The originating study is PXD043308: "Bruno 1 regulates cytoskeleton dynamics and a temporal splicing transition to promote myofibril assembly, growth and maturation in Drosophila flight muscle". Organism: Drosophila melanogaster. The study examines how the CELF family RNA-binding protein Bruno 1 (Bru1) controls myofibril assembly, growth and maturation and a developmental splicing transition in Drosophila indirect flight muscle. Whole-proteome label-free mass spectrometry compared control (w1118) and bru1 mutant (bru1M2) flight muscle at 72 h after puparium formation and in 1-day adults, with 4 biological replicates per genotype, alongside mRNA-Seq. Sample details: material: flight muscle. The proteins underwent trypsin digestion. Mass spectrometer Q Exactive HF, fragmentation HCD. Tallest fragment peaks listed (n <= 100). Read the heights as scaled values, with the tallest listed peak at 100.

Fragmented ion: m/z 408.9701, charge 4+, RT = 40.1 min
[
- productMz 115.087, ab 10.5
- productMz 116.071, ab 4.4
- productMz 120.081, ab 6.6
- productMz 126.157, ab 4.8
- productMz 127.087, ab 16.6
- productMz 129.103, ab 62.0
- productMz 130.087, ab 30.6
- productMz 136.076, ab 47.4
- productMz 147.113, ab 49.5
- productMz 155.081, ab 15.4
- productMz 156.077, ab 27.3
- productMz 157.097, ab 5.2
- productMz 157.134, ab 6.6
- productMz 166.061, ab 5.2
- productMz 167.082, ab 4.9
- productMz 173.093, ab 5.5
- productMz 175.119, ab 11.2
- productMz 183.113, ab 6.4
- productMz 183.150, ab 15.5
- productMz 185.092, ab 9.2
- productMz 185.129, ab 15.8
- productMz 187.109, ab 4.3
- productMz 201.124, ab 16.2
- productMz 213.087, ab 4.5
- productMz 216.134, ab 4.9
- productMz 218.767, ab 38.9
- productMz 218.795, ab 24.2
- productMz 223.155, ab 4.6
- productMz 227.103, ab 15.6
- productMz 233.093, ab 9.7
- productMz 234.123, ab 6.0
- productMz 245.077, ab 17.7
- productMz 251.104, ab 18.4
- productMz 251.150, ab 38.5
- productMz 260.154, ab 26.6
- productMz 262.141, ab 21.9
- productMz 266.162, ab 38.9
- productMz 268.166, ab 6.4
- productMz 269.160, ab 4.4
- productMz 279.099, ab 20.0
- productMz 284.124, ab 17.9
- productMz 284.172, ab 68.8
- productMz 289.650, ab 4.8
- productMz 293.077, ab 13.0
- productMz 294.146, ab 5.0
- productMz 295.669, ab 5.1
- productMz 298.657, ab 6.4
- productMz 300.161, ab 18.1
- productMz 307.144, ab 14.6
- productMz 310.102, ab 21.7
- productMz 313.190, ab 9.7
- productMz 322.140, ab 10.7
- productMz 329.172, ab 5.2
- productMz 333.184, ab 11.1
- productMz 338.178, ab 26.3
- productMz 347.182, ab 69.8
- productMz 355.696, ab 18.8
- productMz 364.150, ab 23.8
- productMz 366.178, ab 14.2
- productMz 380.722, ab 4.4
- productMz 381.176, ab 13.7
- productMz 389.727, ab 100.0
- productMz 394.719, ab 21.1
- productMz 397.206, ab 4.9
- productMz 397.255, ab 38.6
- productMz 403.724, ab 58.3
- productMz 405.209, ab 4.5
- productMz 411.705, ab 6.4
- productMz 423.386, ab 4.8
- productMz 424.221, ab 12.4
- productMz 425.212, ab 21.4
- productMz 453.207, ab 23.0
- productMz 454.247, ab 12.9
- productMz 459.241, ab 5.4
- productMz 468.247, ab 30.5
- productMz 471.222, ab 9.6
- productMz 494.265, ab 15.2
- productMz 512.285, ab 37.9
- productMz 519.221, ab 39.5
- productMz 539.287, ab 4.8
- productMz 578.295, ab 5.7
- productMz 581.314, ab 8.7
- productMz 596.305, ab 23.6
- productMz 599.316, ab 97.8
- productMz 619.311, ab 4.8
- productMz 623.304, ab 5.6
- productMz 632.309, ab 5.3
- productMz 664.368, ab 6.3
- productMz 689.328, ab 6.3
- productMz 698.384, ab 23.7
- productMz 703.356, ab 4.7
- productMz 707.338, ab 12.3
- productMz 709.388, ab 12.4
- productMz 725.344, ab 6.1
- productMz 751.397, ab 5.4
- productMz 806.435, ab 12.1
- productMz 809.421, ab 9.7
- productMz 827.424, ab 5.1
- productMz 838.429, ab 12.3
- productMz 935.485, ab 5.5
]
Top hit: PSKPEGPIEVSDIHK (50%); else PSKPEGPLEVSDIHK (50%)
The I/L forms fit the peaks equally well.
Ions assigned for the leading candidate: 599.316 is y5, 347.182 is b7++, 284.172 is y2, 129.103 is y1-H2O, 403.724 is b8++, 147.113 is y1, 266.162 is y2-H2O, 397.255 is y3, 512.285 is y4, 130.087 is y1-NH3, 468.247 is b9++, 338.178 is b7-H2O++, 698.384 is y6, 596.305 is b6, 453.207 is int SDIH, 394.719 is b8-H2O++, 300.161 is y5++, 284.124 is int PEG, 366.178 is int DIH, 381.176 is int PEGP, 806.435 is b8, 809.421 is y7-H2O, 313.190 is b3, 185.092 is b2, 268.166 is int GPI, 298.657 is b6++, 578.295 is b6-H2O, 623.304 is int PEGPIE, 935.485 is b9, 459.241 is b9-H2O++, 157.097 is b3++, 827.424 is y7, 167.082 is b2-H2O, 397.206 is int EGPI, 289.650 is b6-H2O++, 539.287 is b5, 405.209 is y7-H2O++